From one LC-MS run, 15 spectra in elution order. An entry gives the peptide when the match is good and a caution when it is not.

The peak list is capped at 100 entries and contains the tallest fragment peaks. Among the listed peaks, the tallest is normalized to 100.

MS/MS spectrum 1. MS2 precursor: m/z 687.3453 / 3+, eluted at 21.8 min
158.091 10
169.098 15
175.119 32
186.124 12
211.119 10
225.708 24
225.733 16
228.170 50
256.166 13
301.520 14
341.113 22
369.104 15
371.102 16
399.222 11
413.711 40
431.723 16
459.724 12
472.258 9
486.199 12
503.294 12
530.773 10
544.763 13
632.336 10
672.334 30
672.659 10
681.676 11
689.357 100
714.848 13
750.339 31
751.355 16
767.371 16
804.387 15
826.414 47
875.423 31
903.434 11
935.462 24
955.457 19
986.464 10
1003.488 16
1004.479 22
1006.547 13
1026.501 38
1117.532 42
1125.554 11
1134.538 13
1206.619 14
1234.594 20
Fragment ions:
158.091 → y_1-NH3
175.119 → y_1
211.119 → b_2-NH3
413.711 → y_7 2+
459.724 → b_7-NH3 2+
503.294 → y_4
632.336 → y_5
672.334 → y_6-NH3
681.676 → parent-NH3 3+
689.357 → y_6
714.848 → b_12 2+
750.339 → b_6
826.414 → y_7
935.462 → b_7
955.457 → y_8
1026.501 → y_9
1125.554 → y_10
1234.594 → b_10
Assignment: ARETYEK[+57.0215]VAEHGEQTVR
Estimated confidence: 0.75

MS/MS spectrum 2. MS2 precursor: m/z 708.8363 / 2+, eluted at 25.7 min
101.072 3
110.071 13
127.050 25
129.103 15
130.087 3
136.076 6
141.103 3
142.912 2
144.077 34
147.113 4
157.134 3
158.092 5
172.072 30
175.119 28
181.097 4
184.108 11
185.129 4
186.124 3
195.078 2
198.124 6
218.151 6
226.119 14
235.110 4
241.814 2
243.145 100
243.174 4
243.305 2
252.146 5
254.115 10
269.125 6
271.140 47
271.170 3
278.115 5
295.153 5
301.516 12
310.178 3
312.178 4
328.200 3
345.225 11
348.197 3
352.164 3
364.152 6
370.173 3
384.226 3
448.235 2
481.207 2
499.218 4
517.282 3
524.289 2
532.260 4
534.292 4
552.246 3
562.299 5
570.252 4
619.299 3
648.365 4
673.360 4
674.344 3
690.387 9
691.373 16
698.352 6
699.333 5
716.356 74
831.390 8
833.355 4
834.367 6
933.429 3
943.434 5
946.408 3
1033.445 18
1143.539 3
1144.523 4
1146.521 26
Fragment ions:
129.103 → y_1-H2O
130.087 → y_1-NH3
144.077 → a_1
147.113 → y_1
172.072 → b_1
218.151 → y_2
243.145 → a_2
254.115 → b_2-NH3
269.125 → internal-PGN
271.140 → b_2
370.173 → internal-PGNT
384.226 → b_3
448.235 → y_4
499.218 → internal-PGNTE
570.252 → internal-PGNTEA
619.299 → y_6
698.352 → y_7-H2O
699.333 → y_7-NH3
716.356 → y_7
831.390 → y_8
946.408 → y_9
1033.445 → y_10
1146.521 → y_11
Assignment: [+57.0215]-NVLSDDPGNTEAK
Estimated confidence: 0.85
Bonds covered: 10 of 12
Protein: Tetratricopeptide repeat protein (OGH68_25280, A0ABY6IBT1)
Taxon: Streptomyces peucetius

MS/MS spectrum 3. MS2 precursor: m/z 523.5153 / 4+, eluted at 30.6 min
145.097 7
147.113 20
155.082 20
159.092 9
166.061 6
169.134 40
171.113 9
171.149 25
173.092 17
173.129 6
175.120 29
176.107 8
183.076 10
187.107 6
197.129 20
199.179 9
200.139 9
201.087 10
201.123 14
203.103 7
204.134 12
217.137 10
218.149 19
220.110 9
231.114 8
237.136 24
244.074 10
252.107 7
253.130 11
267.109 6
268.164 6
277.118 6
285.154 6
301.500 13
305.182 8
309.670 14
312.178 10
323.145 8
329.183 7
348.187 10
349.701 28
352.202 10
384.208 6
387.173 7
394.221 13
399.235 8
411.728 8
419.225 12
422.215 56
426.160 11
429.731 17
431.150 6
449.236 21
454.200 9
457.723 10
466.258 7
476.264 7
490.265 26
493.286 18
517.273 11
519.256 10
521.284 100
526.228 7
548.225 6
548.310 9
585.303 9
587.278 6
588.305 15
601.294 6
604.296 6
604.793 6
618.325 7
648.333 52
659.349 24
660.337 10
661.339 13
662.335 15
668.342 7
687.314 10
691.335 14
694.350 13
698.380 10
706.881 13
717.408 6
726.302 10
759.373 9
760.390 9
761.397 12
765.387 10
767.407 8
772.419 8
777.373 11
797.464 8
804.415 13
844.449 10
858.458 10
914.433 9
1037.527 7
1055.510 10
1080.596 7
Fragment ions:
147.113 → y_1
200.139 → y_2-H2O
201.123 → y_2-NH3
218.149 → y_2
237.136 → b_2
252.107 → internal-HGG
268.164 → internal-AVP
285.154 → internal-GGAV
309.670 → b_7 2+
323.145 → internal-HGGA
329.183 → y_3-H2O
394.221 → a_5
422.215 → b_5
457.723 → y_8 2+
493.286 → a_6
521.284 → b_6
587.278 → y_11 2+
618.325 → b_7
648.333 → y_6
687.314 → y_13 2+
717.408 → b_8
759.373 → y_7-H2O
777.373 → y_7
914.433 → y_8
Assignment: VHGGAVPVAEASTHEPGFEAK picked at isotope +1
Estimated confidence: 0.99
Bonds covered: 11 of 20

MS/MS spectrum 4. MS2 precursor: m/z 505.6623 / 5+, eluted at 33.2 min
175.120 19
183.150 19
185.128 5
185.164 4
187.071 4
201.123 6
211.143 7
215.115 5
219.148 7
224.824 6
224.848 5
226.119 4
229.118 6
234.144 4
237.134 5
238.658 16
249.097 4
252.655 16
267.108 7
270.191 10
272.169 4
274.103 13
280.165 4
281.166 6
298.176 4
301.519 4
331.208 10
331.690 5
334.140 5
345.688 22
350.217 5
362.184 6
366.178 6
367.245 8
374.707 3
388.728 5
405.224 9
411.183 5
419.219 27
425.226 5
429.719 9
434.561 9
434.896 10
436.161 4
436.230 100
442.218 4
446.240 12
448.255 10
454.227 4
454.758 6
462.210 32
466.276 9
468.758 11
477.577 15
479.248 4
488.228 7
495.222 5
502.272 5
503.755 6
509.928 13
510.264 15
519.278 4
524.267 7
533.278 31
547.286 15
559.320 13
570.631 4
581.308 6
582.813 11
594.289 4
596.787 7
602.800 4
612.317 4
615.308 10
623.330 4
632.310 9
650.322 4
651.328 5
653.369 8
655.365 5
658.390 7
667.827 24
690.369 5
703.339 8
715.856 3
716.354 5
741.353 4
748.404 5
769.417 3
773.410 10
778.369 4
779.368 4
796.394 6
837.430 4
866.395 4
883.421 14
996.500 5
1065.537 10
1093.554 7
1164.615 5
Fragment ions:
175.120 → b_3-H2O 2+
252.655 → b_4 2+
270.191 → b_2
280.165 → internal-PLS-H2O
281.166 → b_5 2+
298.176 → internal-PLS
334.140 → internal-GEF
345.688 → b_6 2+
350.217 → b_3-NH3
366.178 → internal-EVH
367.245 → b_3
405.224 → internal-LPHG
419.219 → b_7 2+
434.561 → b_11 3+
434.896 → b_11 3+ isotope
442.218 → y_7 2+
466.276 → y_3
468.758 → b_8 2+
477.577 → b_12 3+
495.222 → internal-EVHE
509.928 → b_13 3+
510.264 → b_13 3+ isotope
524.267 → b_9-H2O 2+
533.278 → b_9 2+
547.286 → y_9 2+
581.308 → y_4
582.813 → b_10 2+
602.800 → y_10-H2O 2+
650.322 → y_5-H2O
651.328 → b_11 2+
690.369 → b_6
715.856 → b_12 2+
716.354 → b_12 2+ isotope
778.369 → y_6-H2O
779.368 → y_6-NH3
796.394 → y_6
837.430 → b_7
866.395 → y_7-NH3
883.421 → y_7
996.500 → y_8
1065.537 → b_9
1093.554 → y_9
1164.615 → b_10
Assignment: RLPHGEFVEVHEPLSQSDRYK picked at isotope +1
Estimated confidence: 0.99
Bonds covered: 16 of 20

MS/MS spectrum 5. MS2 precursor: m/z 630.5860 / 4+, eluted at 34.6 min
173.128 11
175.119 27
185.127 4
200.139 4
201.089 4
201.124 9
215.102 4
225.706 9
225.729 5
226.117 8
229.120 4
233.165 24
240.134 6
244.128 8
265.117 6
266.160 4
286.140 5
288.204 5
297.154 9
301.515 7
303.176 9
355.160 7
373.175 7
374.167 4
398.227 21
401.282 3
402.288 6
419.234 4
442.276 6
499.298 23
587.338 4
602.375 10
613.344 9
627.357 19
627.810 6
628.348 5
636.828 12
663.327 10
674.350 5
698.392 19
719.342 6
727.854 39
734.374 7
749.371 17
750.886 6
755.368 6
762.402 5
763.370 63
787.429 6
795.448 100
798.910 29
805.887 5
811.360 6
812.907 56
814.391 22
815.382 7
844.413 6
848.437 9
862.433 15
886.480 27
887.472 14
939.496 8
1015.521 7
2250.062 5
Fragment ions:
173.128 → internal-SL-CO
175.119 → y_1
185.127 → internal-LA
201.124 → internal-SL
226.117 → internal-PQ
297.154 → internal-PAQ
398.227 → y_8 2+
442.276 → y_4
499.298 → y_5
627.357 → y_6
627.810 → b_11 2+
663.327 → b_12 2+
698.392 → y_7
719.342 → b_13-NH3 2+
727.854 → b_13 2+
763.370 → b_14 2+
795.448 → y_8
811.360 → b_7
812.907 → b_15 2+
862.433 → b_16 2+
Assignment: RPQGEQDRSSLAEAVVPAQGPVAR picked at isotope +1
Estimated confidence: 0.99
Bonds covered: 12 of 23

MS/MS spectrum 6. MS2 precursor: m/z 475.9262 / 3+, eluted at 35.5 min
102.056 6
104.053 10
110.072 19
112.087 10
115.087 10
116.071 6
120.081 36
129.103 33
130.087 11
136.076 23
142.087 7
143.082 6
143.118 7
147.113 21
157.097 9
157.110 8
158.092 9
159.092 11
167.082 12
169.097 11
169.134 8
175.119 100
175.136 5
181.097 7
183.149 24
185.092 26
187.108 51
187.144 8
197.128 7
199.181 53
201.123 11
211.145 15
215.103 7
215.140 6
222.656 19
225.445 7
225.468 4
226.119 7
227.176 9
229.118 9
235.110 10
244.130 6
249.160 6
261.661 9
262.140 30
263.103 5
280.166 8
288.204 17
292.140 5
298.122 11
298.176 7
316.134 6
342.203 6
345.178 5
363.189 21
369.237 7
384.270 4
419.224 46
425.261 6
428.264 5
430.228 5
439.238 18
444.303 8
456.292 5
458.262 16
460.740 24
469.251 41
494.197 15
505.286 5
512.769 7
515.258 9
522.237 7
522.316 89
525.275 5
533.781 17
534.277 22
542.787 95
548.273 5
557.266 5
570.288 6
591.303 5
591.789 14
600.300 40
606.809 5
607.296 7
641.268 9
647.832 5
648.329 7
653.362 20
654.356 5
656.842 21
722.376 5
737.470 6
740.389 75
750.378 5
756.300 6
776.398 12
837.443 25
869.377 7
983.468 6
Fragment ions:
110.072 → imm. H
112.087 → imm. R-NH3
120.081 → imm. F
157.110 → y_1-H2O
158.092 → y_1-NH3
175.119 → y_1
199.181 → a_2
222.656 → y_3 2+
227.176 → b_2
280.166 → y_4 2+
342.203 → b_3
444.303 → y_3
460.740 → y_7-NH3 2+
469.251 → y_7 2+
494.197 → internal-PH[+57.0215]SD
533.781 → y_8-H2O 2+
534.277 → y_8-NH3 2+
542.787 → y_8 2+
548.273 → b_9 2+
591.789 → y_9-NH3 2+
600.300 → y_9 2+
647.832 → y_10-H2O 2+
648.329 → y_10-NH3 2+
656.842 → y_10 2+
Assignment: ILDFPH[+57.0215]SDLRR
Estimated confidence: 0.60
Next best: ILDFPHSD[+57.0215]LRR, 0.10

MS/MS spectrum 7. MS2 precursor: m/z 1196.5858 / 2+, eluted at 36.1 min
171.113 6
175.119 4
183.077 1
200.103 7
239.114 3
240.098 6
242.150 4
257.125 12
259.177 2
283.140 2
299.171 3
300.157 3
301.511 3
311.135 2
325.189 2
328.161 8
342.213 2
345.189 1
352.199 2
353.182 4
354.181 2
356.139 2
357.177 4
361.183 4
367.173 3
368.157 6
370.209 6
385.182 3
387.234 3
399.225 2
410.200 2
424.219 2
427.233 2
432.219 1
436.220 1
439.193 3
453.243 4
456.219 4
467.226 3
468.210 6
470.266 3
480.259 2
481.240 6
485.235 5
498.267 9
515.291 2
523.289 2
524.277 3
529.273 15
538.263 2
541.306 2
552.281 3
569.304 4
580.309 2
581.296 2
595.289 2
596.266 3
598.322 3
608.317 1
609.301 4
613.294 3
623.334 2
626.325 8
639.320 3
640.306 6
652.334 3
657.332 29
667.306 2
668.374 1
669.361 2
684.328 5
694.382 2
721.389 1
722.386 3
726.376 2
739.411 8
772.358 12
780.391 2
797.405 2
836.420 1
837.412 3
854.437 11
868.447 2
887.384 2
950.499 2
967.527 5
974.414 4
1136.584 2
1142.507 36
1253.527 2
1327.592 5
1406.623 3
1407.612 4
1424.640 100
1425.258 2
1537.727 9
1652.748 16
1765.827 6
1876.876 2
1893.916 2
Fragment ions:
171.113 → b_2
175.119 → y_1
200.103 → internal-AQ
242.150 → b_3
257.125 → internal-QQ
283.140 → internal-PGQ
299.171 → internal-VAQ
328.161 → internal-AQQ
342.213 → a_4
352.199 → b_4-H2O
353.182 → b_4-NH3
357.177 → internal-QID
361.183 → y_3
370.209 → b_4
385.182 → internal-QQQ
427.233 → internal-VAQQ
432.219 → y_4
456.219 → internal-AQQQ
480.259 → b_5-H2O
481.240 → b_5-NH3
485.235 → internal-QQID
498.267 → b_5
529.273 → y_5
538.263 → internal-PGQPAS
608.317 → b_6-H2O
609.301 → b_6-NH3
626.325 → b_6
639.320 → y_6-H2O
640.306 → y_6-NH3
657.332 → y_6
722.386 → b_7-NH3
739.411 → b_7
772.358 → y_7
836.420 → b_8-H2O
837.412 → b_8-NH3
854.437 → b_8
887.384 → y_8
950.499 → b_9-NH3
967.527 → b_9
974.414 → y_9
1142.507 → y_11
1253.527 → y_12-NH3
1327.592 → y_13
1406.623 → y_14-H2O
1407.612 → y_14-NH3
1424.640 → y_14
1537.727 → y_15
1652.748 → y_16
1765.827 → y_17
1876.876 → y_18-NH3
Assignment: AVAQQQIDIPGQPASDDQPAGER picked at isotope +1
Estimated confidence: 0.99
Bonds covered: 18 of 22
Protein: Transcription termination factor Rho (rho, A0ABY6IBZ3)
Taxon: Streptomyces peucetius

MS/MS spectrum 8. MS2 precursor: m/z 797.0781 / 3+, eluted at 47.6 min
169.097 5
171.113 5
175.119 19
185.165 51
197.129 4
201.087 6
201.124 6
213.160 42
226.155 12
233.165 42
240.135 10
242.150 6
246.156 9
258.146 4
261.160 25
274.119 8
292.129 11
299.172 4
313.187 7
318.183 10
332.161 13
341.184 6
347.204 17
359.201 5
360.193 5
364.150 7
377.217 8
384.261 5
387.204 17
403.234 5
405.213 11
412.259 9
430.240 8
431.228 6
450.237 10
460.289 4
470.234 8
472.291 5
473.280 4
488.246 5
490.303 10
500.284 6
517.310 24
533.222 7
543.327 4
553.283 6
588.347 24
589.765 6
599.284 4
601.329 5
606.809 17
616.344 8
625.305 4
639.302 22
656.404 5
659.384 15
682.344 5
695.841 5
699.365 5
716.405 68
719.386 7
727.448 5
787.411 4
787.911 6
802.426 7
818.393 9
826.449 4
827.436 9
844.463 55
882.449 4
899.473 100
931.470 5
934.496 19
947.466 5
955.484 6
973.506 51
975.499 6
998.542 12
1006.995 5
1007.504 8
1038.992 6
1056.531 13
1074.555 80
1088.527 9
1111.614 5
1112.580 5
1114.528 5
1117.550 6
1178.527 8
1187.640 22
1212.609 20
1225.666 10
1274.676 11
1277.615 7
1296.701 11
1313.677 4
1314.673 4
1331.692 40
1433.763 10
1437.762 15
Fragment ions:
175.119 → y_1
185.165 → a_2
213.160 → b_2
246.156 → y_2
299.172 → internal-ANL
450.237 → y_7 2+
616.344 → y_5
639.302 → b_11 2+
695.841 → b_12 2+
802.426 → y_6
818.393 → b_7
882.449 → y_7-NH3
899.473 → y_7
998.542 → y_8
1006.995 → b_17-NH3 2+
1007.504 → b_17-NH3 2+ isotope
1038.992 → y_17 2+
1056.531 → y_18-CH4SO 2+
1088.527 → y_18 2+
1111.614 → y_9
1225.666 → y_10
1277.615 → b_11
1296.701 → y_11
1433.763 → y_12
Assignment: IVVTEM[+15.9949]EHHANLVPWQELAR picked at isotope +1
Estimated confidence: 0.99
Bonds covered: 13 of 19

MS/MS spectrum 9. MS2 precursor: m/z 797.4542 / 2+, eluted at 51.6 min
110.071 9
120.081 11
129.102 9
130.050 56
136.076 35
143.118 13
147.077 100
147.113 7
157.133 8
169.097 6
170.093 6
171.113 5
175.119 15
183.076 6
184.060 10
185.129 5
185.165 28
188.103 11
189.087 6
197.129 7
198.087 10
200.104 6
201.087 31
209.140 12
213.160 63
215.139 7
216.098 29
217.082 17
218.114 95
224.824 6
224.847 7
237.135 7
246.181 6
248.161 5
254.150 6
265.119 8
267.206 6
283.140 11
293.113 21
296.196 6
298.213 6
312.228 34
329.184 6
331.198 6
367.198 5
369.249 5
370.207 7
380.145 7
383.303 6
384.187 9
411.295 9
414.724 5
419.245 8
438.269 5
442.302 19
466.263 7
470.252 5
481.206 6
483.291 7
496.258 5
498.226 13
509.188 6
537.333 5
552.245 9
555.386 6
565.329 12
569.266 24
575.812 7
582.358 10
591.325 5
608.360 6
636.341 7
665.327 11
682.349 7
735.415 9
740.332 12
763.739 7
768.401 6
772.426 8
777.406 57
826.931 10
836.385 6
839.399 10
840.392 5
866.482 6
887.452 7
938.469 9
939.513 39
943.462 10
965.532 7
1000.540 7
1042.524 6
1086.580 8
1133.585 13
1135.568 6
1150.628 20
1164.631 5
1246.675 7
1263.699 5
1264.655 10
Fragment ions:
130.050 → y_1-NH3
147.077 → y_1
185.165 → a_2
200.104 → y_2-H2O
201.087 → y_2-NH3
213.160 → b_2
218.114 → y_2
283.140 → internal-NPA
298.213 → internal-ALI
312.228 → b_3
331.198 → y_3
369.249 → internal-LVVG
370.207 → internal-VVGN
383.303 → a_4
384.187 → internal-PANT
411.295 → b_4
565.329 → b_6-NH3
569.266 → internal-PANTNA
582.358 → b_6
965.532 → b_10
1133.585 → b_12-NH3
1150.628 → b_12
1246.675 → b_13-NH3
1263.699 → b_13
1264.655 → y_13-H2O
Assignment: VLVVGNPANTNALIAQ
Estimated confidence: 0.99
Bonds covered: 9 of 15
Protein: Malate dehydrogenase (mdh, A0ABY6IAB7)
Taxon: Streptomyces peucetius
Termini: one end was not made by the enzyme

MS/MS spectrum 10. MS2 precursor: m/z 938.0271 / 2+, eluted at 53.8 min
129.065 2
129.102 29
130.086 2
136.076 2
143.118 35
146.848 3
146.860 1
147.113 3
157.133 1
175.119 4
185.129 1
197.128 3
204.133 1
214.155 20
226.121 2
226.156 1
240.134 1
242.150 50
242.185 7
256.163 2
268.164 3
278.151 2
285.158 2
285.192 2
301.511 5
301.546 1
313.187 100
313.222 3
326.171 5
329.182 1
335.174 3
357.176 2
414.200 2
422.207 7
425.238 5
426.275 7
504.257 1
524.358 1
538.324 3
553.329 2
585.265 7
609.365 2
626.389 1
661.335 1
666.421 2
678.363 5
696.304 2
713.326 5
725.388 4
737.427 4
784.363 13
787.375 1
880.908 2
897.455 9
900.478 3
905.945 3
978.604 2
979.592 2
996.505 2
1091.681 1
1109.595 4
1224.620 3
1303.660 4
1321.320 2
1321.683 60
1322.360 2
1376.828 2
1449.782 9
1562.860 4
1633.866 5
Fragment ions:
129.102 → y_1-H2O
130.086 → y_1-NH3
136.076 → imm. Y
143.118 → a_1
147.113 → y_1
157.133 → internal-AL-CO
185.129 → internal-AL
214.155 → a_2
226.156 → internal-KP
242.150 → b_2
242.185 → internal-LK
256.163 → internal-AAL
278.151 → y_2
285.192 → a_3
313.187 → b_3
313.222 → internal-ALK
326.171 → internal-PDL
335.174 → y_3
422.207 → y_4
425.238 → internal-PDLV
426.275 → b_4
538.324 → internal-PDLVI
585.265 → y_5
661.335 → y_12 2+
696.304 → y_6-NH3
713.326 → y_6
725.388 → y_13 2+
784.363 → y_7
897.455 → y_8
978.604 → b_9
996.505 → y_9
1091.681 → b_10
1109.595 → y_10
1224.620 → y_11
1303.660 → y_12-H2O
1321.683 → y_12
1449.782 → y_13
1562.860 → y_14
1633.866 → y_15
Assignment: [+57.0215]-IAALKPDLVIAQYSGMK
Estimated confidence: 0.75

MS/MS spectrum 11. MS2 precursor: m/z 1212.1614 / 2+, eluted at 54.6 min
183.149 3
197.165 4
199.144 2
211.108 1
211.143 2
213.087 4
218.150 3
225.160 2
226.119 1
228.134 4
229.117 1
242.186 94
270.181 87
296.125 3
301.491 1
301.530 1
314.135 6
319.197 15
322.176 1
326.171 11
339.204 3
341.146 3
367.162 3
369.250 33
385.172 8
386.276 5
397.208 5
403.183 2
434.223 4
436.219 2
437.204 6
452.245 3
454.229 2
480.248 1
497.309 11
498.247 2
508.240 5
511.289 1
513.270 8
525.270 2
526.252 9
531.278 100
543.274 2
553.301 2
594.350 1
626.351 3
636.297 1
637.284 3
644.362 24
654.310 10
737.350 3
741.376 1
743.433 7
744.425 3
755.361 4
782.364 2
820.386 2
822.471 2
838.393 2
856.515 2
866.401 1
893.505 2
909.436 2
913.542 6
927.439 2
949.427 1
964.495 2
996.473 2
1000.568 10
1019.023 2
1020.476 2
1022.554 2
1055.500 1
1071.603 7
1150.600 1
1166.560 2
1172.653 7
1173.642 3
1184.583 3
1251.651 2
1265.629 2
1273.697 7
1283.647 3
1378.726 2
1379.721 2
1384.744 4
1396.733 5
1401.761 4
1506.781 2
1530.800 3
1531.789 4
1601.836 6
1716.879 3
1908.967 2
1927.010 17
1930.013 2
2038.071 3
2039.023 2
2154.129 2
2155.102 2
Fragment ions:
183.149 → internal-PL-CO
199.144 → internal-VV
211.143 → internal-PL
213.087 → internal-PD
218.150 → y_2
226.119 → internal-QP
228.134 → internal-VQ
229.117 → internal-LD
242.186 → a_2
270.181 → b_2
296.125 → internal-PDT-H2O
314.135 → internal-PDT
319.197 → y_3
326.171 → internal-PLD
339.204 → internal-QPL
369.250 → b_3
385.172 → internal-PDTA
397.208 → internal-PLDA
434.223 → y_4
454.229 → internal-QPLD
497.309 → b_4
513.270 → y_5-H2O
526.252 → internal-PLDAE
531.278 → y_5
626.351 → y_6-H2O
644.362 → y_6
654.310 → internal-PLDAEQ
743.433 → y_7
822.471 → b_7
856.515 → y_8
893.505 → b_8
913.542 → y_9
1000.568 → y_10
1019.023 → y_20-H2O 2+
1022.554 → b_9
1071.603 → y_11
1150.600 → b_10
1172.653 → y_12
1251.651 → b_11
1273.697 → y_13
1384.744 → y_14-NH3
1401.761 → y_14
1530.800 → y_15
1601.836 → y_16
1716.879 → y_17
1927.010 → y_19
2154.129 → y_21
Assignment: [+57.0215]-IVVQPLDAEQTTASGLVIPDTAK
Estimated confidence: 0.75

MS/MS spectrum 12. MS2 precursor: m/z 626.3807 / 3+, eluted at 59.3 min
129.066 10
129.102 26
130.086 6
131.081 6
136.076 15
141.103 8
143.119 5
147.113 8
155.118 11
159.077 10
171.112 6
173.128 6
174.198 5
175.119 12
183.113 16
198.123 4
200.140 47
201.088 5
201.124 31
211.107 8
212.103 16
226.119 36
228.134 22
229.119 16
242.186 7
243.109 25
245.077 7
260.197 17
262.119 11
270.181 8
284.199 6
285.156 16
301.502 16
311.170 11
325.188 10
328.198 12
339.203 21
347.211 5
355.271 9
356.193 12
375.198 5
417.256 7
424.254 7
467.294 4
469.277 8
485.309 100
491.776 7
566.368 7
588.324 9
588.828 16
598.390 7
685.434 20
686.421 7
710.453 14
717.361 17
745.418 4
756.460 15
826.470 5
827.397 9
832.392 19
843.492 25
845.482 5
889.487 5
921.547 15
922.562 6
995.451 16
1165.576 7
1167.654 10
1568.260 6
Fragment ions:
129.066 → b_2
129.102 → y_1-H2O
130.086 → y_1-NH3
147.113 → y_1
242.186 → y_2-H2O
243.109 → b_3
260.197 → y_2
325.188 → internal-LPN
328.198 → a_4
339.203 → internal-IPQ
355.271 → internal-IIK
356.193 → b_4
469.277 → b_5
485.309 → y_4
598.390 → y_5
710.453 → b_7
756.460 → y_7
826.470 → y_8-NH3
843.492 → y_8
921.547 → b_9
Assignment: GANIIKLPNISASIPQLK
Estimated confidence: 0.99
Bonds covered: 12 of 17
Termini: one end was not made by the enzyme

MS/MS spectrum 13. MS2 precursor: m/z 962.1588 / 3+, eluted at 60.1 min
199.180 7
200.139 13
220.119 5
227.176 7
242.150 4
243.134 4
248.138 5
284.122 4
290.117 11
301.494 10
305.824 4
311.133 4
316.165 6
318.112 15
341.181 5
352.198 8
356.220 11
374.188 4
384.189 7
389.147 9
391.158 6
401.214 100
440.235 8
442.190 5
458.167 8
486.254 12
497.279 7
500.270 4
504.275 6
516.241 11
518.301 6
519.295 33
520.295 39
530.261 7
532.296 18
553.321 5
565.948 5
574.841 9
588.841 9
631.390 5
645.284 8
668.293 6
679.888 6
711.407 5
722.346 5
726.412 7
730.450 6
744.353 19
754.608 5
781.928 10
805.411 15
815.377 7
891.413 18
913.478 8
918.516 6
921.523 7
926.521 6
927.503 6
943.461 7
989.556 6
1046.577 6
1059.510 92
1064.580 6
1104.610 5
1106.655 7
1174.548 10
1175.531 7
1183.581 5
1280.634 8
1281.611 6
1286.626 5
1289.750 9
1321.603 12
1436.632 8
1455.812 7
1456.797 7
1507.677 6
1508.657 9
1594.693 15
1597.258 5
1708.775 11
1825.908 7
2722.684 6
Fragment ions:
199.180 → internal-LL-CO
200.139 → internal-AK
227.176 → internal-LL
284.122 → internal-DPA
316.165 → internal-PAF
352.198 → internal-THL
384.189 → y_3-NH3
401.214 → y_3
516.241 → y_4
530.261 → y_9 2+
532.296 → b_10 2+
588.841 → b_11 2+
645.284 → y_5
679.888 → b_13-H2O 2+
726.412 → b_7
744.353 → y_6
781.928 → b_15 2+
891.413 → y_7
926.521 → b_9
1046.577 → b_10-NH3
1059.510 → y_9
1174.548 → y_10
1289.750 → b_12
1321.603 → y_11
1436.632 → y_12
1507.677 → y_13
1594.693 → y_14
Assignment: IAKGEQVVTHLLSADFDPAFVEDPER picked at isotope +1
Estimated confidence: 0.99
Bonds covered: 15 of 25
Protein: Putative cytochrome P450 (cyp7863, Q70AS3)
Taxon: Streptomyces peucetius

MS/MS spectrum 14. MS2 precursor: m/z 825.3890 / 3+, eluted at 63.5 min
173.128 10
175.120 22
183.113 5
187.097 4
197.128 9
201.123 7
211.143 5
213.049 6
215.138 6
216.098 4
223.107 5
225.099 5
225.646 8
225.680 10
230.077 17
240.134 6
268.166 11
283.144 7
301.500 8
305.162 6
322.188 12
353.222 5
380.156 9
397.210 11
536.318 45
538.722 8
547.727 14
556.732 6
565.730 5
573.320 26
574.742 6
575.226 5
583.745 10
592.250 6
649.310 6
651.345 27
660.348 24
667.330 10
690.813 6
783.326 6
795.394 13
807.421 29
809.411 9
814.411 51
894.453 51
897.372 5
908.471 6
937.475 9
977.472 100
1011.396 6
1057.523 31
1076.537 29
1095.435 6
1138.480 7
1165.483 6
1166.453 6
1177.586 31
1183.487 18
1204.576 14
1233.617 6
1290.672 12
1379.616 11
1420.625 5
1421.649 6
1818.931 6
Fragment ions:
173.128 → internal-SL-CO
175.120 → y_1
183.113 → internal-SL-H2O
197.128 → internal-LT-H2O
201.123 → internal-SL
213.049 → b_2-NH3
215.138 → internal-LT
216.098 → internal-NT
230.077 → b_2
305.162 → y_2-NH3
322.188 → y_2
536.318 → y_4
547.727 → b_10-H2O 2+
556.732 → b_10 2+
583.745 → b_11-NH3 2+
592.250 → b_11 2+
651.345 → y_5
783.326 → b_7
814.411 → y_6
897.372 → b_8
977.472 → y_7
1076.537 → y_8
1095.435 → b_10-NH3
1165.483 → b_11-H2O
1177.586 → y_9
1183.487 → b_11
1290.672 → y_10
1379.616 → b_13-H2O
Assignment: DNTDSLHNNTALTVYYDTIFR picked at isotope +1
Estimated confidence: 0.90
Bonds covered: 13 of 20

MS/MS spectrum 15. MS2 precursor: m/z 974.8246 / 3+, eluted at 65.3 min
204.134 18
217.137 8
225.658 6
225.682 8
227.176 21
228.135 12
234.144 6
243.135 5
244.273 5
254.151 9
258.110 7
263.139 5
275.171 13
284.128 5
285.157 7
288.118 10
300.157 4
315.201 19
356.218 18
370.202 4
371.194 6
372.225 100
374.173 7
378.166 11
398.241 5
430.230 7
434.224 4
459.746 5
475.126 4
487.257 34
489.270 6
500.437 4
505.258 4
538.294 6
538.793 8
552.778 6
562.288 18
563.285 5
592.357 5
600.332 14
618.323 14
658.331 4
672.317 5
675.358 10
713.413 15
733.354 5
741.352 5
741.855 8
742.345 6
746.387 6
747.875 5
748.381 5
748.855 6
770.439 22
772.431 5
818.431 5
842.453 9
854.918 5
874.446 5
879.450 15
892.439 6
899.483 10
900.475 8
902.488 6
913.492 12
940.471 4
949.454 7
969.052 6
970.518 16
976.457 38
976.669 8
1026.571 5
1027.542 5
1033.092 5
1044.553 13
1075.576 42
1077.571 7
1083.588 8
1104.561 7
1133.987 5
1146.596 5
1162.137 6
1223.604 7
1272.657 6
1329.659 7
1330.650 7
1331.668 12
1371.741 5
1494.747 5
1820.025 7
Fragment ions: no assignments
Assignment: no reliable match

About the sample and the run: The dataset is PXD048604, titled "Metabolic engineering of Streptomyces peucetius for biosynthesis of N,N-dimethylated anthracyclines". Sample origin: Streptomyces peucetius subsp. caesius. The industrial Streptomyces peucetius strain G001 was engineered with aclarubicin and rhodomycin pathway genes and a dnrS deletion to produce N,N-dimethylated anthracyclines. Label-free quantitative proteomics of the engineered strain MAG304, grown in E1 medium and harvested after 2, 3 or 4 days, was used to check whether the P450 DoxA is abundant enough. The digesting enzyme was trypsin. Instrument and fragmentation method: Q Exactive HF, HCD.